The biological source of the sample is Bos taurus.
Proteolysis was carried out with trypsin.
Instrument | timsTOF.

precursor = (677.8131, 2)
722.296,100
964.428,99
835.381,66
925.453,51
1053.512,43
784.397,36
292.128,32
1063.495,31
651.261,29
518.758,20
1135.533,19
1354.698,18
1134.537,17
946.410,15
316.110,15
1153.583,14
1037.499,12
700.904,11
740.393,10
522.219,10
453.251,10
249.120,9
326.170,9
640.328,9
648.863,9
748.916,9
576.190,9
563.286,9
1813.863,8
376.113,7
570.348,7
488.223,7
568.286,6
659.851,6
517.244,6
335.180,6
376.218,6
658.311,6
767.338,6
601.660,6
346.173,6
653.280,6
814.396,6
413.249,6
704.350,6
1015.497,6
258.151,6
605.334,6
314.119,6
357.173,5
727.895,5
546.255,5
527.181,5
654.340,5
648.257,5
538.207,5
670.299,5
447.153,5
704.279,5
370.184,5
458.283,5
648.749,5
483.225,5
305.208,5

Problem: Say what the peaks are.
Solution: y4 = 522.219 | y5 +E = 651.261 | y6 +A = 722.296 | y7 +L = 835.381 | y8 +E = 964.428 | y9 +V = 1063.495 | y10 +A = 1134.537 | b3 +GYA = 292.128 | b7 = 704.350 | y6-18 = 704.279 | y8-18 = 946.410 | int AED = 316.110 | int EDM = 376.113 | int AEDM = 447.153 | y10 isotope = 1135.533

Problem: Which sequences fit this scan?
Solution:
- GYAVELAEDMEK (confidence 99%)

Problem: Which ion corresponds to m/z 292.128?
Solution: That's b3 at m/z 292.128, in other words the first 3 residues (GYA), charge 1+.

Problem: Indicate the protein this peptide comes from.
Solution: Tudor and KH domain-containing protein (TDRKH, A0AAA9SM86), residues 507 to 518.